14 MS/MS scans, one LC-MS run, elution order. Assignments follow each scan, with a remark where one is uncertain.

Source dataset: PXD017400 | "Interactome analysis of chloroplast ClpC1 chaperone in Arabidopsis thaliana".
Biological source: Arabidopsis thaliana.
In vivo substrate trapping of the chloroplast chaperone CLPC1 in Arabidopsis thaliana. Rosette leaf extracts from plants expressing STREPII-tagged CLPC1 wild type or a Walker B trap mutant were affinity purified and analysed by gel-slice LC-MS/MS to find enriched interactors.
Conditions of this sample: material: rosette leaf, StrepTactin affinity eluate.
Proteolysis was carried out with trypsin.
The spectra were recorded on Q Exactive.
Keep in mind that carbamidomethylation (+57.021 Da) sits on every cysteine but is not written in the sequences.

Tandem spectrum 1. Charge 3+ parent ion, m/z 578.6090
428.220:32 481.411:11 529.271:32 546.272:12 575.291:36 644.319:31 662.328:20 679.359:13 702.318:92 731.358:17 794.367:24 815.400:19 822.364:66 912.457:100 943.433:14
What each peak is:
b_4	428.22
b_5	575.29
b_6-H2O	644.32
b_6	662.33
y_5	702.32
y_6	815.40
b_7	822.36
y_7	912.46
Peptide: RAEAFSCPINYYSR
How sure: fairly high, 90%

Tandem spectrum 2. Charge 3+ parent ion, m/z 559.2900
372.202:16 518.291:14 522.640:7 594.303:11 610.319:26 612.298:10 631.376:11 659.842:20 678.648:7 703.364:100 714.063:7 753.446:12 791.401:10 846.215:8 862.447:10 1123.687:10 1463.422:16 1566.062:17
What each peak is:
y_8++	372.20
y_12++	610.32
y_13++	659.84
y_14++	703.36
Peptide: NGVSVTIFDSGRGPGGR
How sure: fairly high, 90%

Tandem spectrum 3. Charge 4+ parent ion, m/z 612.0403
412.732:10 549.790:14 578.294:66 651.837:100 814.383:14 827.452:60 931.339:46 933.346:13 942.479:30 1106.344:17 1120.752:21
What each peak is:
y_10++	549.79
y_11++	578.29
y_12++	651.84
y_7	827.45
b_9	931.34
y_8	942.48
Peptide: NADEEEGGELVFGGVDPNHFKGK
How sure: fairly high, 90%

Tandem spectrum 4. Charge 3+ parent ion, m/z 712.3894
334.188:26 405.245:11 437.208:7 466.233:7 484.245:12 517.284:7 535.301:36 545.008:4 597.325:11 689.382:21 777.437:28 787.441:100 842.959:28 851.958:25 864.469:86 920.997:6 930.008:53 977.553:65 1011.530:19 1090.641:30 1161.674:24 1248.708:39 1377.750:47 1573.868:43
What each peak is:
y_5	535.30
int(PVESAI)	597.33
y_14++	689.38
y_8	777.44
y_16++	787.44
y_17-H2O++	842.96
y_17++	851.96
y_9	864.47
y_19-H2O++	921.00
y_19++	930.01
y_10	977.55
y_20++	1011.53
y_11	1090.64
y_12	1161.67
y_13	1248.71
y_14	1377.75
y_16	1573.87
Peptide: LYGVEPVESAILSGGKPGPHK
How sure: high, 99%

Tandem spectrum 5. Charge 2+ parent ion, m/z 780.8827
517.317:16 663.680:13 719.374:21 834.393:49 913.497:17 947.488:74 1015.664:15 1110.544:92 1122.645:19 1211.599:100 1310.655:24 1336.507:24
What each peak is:
y_4	517.32
y_6	719.37
y_7	834.39
y_8	947.49
y_9	1110.54
y_10	1211.60
y_11	1310.66
Peptide: SYVTYLDSDTLQR
How sure: high, 99%

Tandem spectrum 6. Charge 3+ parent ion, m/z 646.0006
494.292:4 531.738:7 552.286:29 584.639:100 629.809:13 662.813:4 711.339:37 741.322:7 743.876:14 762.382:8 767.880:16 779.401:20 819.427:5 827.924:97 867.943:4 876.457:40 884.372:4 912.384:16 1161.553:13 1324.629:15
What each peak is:
y_4	494.29
y_15+++	552.29
y_16+++	584.64
b_8	711.34
y_13++	743.88
y_14++	779.40
y_15-NH3++	819.43
y_15++	827.92
y_16-NH3++	867.94
y_16++	876.46
Peptide: [Acetyl]-AAPPASSSAREEFVYLAK
How sure: fairly high, 90%

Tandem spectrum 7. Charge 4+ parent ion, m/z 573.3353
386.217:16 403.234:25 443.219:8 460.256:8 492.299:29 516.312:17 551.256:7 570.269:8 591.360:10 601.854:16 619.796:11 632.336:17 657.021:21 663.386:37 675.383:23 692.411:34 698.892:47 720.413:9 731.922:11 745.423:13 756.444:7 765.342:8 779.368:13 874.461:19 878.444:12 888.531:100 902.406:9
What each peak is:
y_4	492.30
y_5	591.36
y_11++	601.85
y_12++	675.38
y_6	692.41
y_13++	731.92
y_8	888.53
Peptide: IKDEKTLLFGEKPVTVFGIR
How sure: fairly high, 90%

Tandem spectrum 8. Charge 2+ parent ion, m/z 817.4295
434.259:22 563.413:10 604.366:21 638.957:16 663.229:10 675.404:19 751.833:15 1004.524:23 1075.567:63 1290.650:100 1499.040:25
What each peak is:
y_4	434.26
y_6	604.37
y_7	675.40
y_10	1004.52
y_11	1075.57
y_13	1290.65
Peptide: IMVSQADDVAGIISSK
How sure: fairly high, 90%

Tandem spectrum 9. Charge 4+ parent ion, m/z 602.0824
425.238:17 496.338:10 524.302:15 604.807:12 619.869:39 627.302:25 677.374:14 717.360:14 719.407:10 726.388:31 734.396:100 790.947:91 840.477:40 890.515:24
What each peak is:
int(PLDV)	425.24
y_12++	619.87
b_6	627.30
y_13++	677.37
y_14++	734.40
y_15++	790.95
y_16++	840.48
Peptide: DSPLDVVVINDTGGVKQASHLLK
How sure: fairly high, 90%

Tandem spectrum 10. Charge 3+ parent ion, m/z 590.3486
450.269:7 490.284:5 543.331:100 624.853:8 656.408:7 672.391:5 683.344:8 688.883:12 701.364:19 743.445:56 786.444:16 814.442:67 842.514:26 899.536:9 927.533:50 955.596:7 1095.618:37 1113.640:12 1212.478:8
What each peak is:
y_5	543.33
y_6	656.41
b_7-H2O	683.34
b_7	701.36
y_7	743.45
b_8	814.44
y_8	842.51
a_9	899.54
b_9	927.53
y_9	955.60
b_11-H2O	1095.62
b_11	1113.64
Peptide: TGGRIESILVSLPLSAR
How sure: fairly high, 90%

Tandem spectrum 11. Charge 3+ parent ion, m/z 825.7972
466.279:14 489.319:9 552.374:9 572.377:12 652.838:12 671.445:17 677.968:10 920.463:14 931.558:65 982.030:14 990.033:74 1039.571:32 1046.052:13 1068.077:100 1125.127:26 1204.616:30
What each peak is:
y_8++	466.28
y_5	572.38
y_6	671.45
y_8	931.56
y_17++	990.03
y_18++	1039.57
y_19++	1068.08
Peptide: LNLGVGAYRTEELQPYVLNVVK
How sure: fairly high, 90%

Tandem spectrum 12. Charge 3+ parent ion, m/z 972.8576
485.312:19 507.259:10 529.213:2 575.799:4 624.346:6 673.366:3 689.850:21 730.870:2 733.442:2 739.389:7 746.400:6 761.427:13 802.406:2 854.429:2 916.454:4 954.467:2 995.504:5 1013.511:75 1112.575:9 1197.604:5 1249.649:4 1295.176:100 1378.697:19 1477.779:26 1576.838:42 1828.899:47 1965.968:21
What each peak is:
y_4	485.31
y_9++	507.26
y_6	673.37
y_7	802.41
y_8	916.45
y_9-H2O	995.50
y_9	1013.51
y_10	1112.58
y_23++	1295.18
b_13	1477.78
y_16	1828.90
y_17	1965.97
Peptide: LTIPVNTVIHPEYVEVVPNEGMPLQK
How sure: fairly high, 90%

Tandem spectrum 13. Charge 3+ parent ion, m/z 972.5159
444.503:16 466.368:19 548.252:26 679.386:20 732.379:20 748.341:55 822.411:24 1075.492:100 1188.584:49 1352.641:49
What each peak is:
y_5	548.25
y_7	748.34
y_15-NH3++	822.41
y_10	1075.49
y_11	1188.58
Peptide: IAKDVTELIGNTPLVYLNNVAEGCVGR
How sure: low, 60%
Close rivals: none of these [low, 40%]

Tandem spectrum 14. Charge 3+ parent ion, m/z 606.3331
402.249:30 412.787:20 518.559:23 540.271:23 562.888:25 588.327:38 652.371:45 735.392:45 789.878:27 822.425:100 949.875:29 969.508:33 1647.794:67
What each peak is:
y_3	402.25
y_4	588.33
b_6	652.37
y_5	735.39
y_6	822.43
y_7	969.51
Peptide: [Gln->pyro-Glu]-QGLIKEPVFSFWLNR
How sure: fairly high, 90%